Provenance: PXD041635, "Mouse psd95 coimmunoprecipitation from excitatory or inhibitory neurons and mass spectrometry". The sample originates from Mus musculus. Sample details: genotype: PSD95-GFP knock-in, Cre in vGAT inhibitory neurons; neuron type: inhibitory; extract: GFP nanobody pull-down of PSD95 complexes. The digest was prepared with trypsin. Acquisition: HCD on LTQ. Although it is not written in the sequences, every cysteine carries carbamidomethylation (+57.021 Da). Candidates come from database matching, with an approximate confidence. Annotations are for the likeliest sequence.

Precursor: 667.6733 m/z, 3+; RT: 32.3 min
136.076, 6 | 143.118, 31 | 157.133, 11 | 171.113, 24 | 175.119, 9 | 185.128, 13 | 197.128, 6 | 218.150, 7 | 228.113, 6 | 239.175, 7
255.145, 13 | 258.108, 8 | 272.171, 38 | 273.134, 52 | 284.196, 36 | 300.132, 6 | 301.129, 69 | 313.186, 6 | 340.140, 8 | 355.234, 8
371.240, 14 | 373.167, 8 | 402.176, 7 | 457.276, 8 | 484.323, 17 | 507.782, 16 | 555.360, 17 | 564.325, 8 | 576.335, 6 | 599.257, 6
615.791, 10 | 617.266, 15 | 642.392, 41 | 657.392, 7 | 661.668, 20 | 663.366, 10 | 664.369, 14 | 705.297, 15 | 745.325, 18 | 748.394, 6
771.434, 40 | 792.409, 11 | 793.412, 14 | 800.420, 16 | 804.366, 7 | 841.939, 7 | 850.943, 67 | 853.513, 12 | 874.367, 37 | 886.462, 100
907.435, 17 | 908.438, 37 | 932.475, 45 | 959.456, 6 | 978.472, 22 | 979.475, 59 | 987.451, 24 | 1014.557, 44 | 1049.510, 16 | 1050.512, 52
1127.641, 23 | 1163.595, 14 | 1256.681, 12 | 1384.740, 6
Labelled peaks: 136.076 [Imm-Y]; 157.133 [int. AL-CO]; 175.119 [y1]; 185.128 [int. AL]; 197.128 [int. VP]; 255.145 [y2-NH3]; 258.108 [int. QE]; 272.171 [y2]; 273.134 [a2]; 300.132 [b5-H2O++]; 301.129 [b2]; 313.186 [y6-NH3++]; 371.240 [y3]; 373.167 [b6++]; 402.176 [b3]; 484.323 [y4]; 507.782 [y9++]; 555.360 [y5]; 564.325 [y10++]; 599.257 [b5-H2O]; 615.791 [b10++]; 617.266 [b5]; 642.392 [y6]; 661.668 [p-H2O+++]; 745.325 [b6]; 748.394 [y13-NH3++]; 771.434 [y7]; 800.420 [y14++]; 841.939 [y15-H2O++]; 850.943 [y15++]; 874.367 [b7]; 886.462 [y8]; 932.475 [y16++]; 959.456 [a8]; 987.451 [b8]; 1014.557 [y9]; 1127.641 [y10]; 1256.681 [y11]; 1384.740 [y12]
ID: HYTSQQELKDESALVPR [almost certain, 99%]
Modifications: none
Monoisotopic mass: 1999.9963 Da
Backbone bonds with an ion: 15 of 16
Species: Mus musculus
Observed mass: 1999.998 Da
Order taken from the database: S4-Q5
Likely interfering peptide: GILAADESTGSIAK [z=2] - 171.113 [b2]; 218.150 [y2]; 284.196 [b3]; 355.234 [b4]; 576.335 [y6]; 663.366 [y7]; 792.409 [y8]; 907.435 [y9]; 978.472 [y10]; 1049.510 [y11]